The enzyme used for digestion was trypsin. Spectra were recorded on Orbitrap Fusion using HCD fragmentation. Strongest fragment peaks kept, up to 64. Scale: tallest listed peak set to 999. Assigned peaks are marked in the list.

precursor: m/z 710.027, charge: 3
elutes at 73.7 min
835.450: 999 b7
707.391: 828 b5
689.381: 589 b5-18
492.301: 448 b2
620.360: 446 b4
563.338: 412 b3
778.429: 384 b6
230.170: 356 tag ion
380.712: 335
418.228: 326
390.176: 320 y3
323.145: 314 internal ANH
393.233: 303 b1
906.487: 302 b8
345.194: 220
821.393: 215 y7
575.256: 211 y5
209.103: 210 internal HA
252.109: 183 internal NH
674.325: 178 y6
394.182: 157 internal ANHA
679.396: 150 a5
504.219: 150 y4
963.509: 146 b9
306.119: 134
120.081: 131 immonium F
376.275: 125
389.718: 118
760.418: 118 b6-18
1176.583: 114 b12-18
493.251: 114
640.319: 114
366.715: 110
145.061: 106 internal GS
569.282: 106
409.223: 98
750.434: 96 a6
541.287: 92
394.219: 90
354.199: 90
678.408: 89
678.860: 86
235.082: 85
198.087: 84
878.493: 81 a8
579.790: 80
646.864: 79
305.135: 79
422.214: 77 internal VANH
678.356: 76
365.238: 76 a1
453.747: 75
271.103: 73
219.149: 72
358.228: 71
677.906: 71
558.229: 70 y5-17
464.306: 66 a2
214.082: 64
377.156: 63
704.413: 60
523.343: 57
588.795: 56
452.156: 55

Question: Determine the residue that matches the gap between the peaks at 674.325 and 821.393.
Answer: The interval measures 147.068 and matches phenylalanine (F), residue mass 147.068.

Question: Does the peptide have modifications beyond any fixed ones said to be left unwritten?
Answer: Yes. To be listed: a TMT 6/10/11-plex tag on the N-terminus.

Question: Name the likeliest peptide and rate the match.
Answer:
1) [TMT6plex]-YVAGSAGAGSGSLFVANHAY | 99%

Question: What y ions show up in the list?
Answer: y3, y4, y5, y6 and y7.

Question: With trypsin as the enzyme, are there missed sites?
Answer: No missed sites.

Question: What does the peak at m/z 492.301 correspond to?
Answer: That peak, m/z 492.301, is b2: the first 2 residues (YV), charge 1+.

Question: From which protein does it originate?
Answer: Fructose-bisphosphate aldolase (Ald1, P07764), residues 342 to 361 (shared; other genes: 1).